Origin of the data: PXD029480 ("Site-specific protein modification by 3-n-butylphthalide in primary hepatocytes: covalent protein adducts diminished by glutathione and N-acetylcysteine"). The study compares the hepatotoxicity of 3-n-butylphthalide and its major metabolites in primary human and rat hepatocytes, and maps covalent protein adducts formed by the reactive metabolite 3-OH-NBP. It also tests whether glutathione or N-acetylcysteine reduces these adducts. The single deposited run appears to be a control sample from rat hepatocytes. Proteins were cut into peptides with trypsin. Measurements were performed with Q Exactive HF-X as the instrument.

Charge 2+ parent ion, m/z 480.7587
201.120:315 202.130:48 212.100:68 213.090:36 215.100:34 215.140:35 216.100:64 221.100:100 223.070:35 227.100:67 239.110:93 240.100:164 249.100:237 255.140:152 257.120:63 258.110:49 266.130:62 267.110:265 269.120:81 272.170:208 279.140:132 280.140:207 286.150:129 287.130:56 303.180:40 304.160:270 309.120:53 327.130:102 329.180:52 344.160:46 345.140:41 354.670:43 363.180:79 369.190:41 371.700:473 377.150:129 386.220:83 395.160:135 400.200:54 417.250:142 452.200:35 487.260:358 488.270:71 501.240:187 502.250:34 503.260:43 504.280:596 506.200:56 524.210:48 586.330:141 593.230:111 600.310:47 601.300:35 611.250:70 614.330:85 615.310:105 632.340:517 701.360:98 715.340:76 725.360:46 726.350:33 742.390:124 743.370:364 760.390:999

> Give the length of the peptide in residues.
8 residues.

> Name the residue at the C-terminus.
Leucine or isoleucine, L/I.

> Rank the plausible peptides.
1. LSQQRESL | good, 90%

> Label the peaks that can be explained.
504.28 (y_4); 632.34 (y_5); 760.39 (y_6); 201.12 (b_2); 329.18 (b_3); 742.39 (b_6); 371.70 (b_6++); 487.26 (y_4-NH3); 614.33 (y_5-H2O); 615.31 (y_5-NH3); 743.37 (y_6-NH3); 725.36 (b_6-NH3); 363.18 (b_6-NH3++); 216.10 (int(SQ)); 286.15 (int(RE)); 344.16 (int(SQQ)); 501.24 (int(QRES))